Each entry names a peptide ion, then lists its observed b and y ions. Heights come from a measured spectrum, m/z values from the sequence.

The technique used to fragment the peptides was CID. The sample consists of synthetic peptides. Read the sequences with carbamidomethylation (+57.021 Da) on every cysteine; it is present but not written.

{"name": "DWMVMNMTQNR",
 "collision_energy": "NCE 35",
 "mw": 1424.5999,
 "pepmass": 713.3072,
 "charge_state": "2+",
 "mzs": [289.162,302.114,417.220,433.154,518.268,532.222,562.754,649.309,655.794,663.263,763.352,777.306,894.392,908.346,993.460,1009.394,1124.501,1137.453,1251.495],
 "intensities": [20,29,24,47,53,47,13,21,7,35,65,10,100,32,53,19,23,21,6],
 "ann": ["y2","b2","y3","b3","y4","b4","y9++","y5","y10++","b5","y6","b6","y7","b7","y8","b8","y9","b9","b10"]}

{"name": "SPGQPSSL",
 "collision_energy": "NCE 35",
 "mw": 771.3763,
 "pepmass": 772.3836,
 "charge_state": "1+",
 "mzs": [242.114,306.166,370.172,403.219,467.225,531.277,554.257,588.299,641.289,685.352],
 "intensities": [2,3,74,100,3,11,10,7,14,8],
 "ann": ["b3","y3","b4","y4","b5","y5","b6","y6","b7","y7"]}

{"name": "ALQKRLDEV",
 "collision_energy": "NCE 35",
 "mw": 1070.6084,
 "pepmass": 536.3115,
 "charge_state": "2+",
 "mzs": [185.128,247.129,299.195,313.187,355.737,362.156,380.222,413.251,441.282,444.251,475.240,477.772,500.793,597.383,631.341,710.467,759.436,825.494,887.495,954.537],
 "intensities": [15,6,1,9,3,2,2,100,1,49,3,50,38,16,41,13,57,48,44,4],
 "ann": ["b2","y2","b5++","b3","b6++","y3","y6++","b7++","b4","y7++","y4","b8++","y8++","b5","y5","b6","y6","b7","y7","b8"]}